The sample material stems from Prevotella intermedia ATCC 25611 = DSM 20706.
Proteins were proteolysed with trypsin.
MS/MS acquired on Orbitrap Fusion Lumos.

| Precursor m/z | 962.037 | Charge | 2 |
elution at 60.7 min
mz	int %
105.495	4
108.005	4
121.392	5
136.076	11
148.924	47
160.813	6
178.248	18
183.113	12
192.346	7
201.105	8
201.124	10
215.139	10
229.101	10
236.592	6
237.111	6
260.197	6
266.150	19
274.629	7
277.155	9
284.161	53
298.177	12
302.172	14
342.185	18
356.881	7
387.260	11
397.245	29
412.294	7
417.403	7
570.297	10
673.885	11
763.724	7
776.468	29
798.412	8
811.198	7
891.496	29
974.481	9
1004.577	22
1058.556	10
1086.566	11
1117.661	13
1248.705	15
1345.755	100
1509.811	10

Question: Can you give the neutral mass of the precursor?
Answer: Computed: 1922.059 Da. Method: (m/z − 1.00728) × 2.

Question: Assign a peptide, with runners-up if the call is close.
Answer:
1. VTTLYPMLIDAGQFLLK, probability 99%

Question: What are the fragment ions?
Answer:
m/z 136.076: imm Y
m/z 183.113: b2-18
m/z 201.105: internal-PM-28
m/z 201.124: b2
m/z 215.139: internal-TL
m/z 229.101: internal-PM
m/z 260.197: y2
m/z 277.155: internal-LY
m/z 284.161: b3-18
m/z 302.172: b3
m/z 342.185: internal-PML
m/z 397.245: b4-18
m/z 570.297: internal-PMLID
m/z 776.468: y7
m/z 891.496: y8
m/z 1004.577: y9
m/z 1117.661: y10
m/z 1248.705: y11
m/z 1345.755: y12

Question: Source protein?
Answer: Uncharacterized protein (CUB97_02320, A0A2M8M7M4), residues 91 to 107 (not unique: other genes encoding it, 10).

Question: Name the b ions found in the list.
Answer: b2 and b3.

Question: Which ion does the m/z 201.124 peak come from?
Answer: m/z 201.124 is identified as b2, representing the first 2 residues (VT), charge 1+.